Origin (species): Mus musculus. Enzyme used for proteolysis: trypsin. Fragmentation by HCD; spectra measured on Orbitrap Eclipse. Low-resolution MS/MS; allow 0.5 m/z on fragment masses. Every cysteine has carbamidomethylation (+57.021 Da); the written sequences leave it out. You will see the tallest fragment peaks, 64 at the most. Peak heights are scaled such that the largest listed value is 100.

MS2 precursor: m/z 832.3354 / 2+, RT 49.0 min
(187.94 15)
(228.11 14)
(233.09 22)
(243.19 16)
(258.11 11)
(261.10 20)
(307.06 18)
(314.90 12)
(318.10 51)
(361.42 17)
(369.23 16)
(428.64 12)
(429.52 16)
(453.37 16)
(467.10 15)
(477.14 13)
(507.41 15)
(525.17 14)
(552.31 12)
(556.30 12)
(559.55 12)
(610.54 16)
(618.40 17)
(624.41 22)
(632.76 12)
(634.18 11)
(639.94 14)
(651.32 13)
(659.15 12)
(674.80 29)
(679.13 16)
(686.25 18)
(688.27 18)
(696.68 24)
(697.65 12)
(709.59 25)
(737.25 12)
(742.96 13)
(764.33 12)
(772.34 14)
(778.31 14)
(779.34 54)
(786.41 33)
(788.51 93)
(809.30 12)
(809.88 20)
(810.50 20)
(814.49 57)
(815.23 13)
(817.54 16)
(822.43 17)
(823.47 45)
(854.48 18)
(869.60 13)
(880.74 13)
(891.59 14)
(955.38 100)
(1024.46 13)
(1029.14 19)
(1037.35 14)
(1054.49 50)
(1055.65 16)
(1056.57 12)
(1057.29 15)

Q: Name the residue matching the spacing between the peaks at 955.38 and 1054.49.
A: The match is valine (V): gap 99.11, residue mass 99.07.

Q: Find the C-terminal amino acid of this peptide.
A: Lysine, symbol K.

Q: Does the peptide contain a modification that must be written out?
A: Modifications to report: none.

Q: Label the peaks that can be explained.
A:
a2	233.09
b2-H2O	243.19
b2	261.10
y2	307.06
b3	318.10
y4	507.41
b7	810.50
prec-H2O++	823.47
y7	854.48
y8	955.38
b9-H2O	1024.46
y9	1054.49
y9 M+1	1055.65

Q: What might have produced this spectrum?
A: MEGYEVTTMDEACK (confidence 99%)

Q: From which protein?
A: Adenosylhomocysteinase (Ahcy, P50247), residues 254 to 267 (shared; other genes: 3).

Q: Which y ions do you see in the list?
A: y2, y4, y7, y8 and y9.

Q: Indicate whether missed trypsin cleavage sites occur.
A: It has none.

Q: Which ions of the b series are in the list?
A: b2, b3 and b7.